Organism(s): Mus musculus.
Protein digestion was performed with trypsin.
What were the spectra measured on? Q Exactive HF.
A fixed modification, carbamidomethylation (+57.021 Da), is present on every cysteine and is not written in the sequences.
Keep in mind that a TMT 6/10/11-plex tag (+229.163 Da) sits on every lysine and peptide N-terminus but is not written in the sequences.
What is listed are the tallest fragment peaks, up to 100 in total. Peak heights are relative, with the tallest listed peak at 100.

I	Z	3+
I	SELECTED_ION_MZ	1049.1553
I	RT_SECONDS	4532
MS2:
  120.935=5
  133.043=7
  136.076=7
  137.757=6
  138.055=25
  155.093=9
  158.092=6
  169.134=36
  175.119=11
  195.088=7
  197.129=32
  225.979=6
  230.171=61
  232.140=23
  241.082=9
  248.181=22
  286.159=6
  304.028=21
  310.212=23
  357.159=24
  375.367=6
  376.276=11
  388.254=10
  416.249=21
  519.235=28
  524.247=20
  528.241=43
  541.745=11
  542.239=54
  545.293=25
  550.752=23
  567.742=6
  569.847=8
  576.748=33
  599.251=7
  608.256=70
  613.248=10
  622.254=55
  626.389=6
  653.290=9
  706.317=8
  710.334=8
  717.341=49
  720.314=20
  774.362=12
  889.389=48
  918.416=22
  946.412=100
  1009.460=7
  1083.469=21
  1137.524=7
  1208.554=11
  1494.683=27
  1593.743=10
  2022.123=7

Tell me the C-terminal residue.
R, that is, arginine.

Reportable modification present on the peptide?
Modified: yes (deamidation on N6).

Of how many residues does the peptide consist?
Length: 26 residues.

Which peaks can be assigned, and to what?
133.04 is immonium C(cam), 136.08 is immonium Y, 158.09 is y(1)-NH3, 169.13 is internal PV-CO, 175.12 is y(1), 195.09 is internal GH, 197.13 is internal PV, 230.17 is cleaved tag, 232.14 is y(2), 310.21 is internal PVL, 357.16 is internal CPV, 388.25 is a(1), 416.25 is b(1), 524.25 is y(4), 542.24 is b(8)++, 545.29 is b(2), 613.25 is b(9)-H2O++, 622.25 is b(9)++, 653.29 is y(5), 710.33 is y(12)-H2O++, 717.34 is b(4), 720.31 is b(11)++, 774.36 is b(5), 889.39 is b(6), 918.42 is a(7), 946.41 is b(7), 1009.46 is y(8), 1083.47 is b(8), 1137.52 is y(9), 1208.55 is y(10), 1494.68 is y(13), 1593.74 is y(14)

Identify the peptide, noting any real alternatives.
WEGDGN(+0.98)GHCPVLVGTQAQVQEEYEGR, probability 0.99

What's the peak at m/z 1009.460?
The ion at m/z 1009.460 is y(8), corresponding to the last 8 residues (VQEEYEGR), charge 1+.

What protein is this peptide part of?
Polymeric immunoglobulin receptor (Pigr, O70570), residues 386 to 411.

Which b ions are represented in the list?
b1, b2, b4, b5, b6, b7, b8, b9 and b11.

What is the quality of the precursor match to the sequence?
Against the calculated m/z of 1049.1543, the error is +1.0 ppm.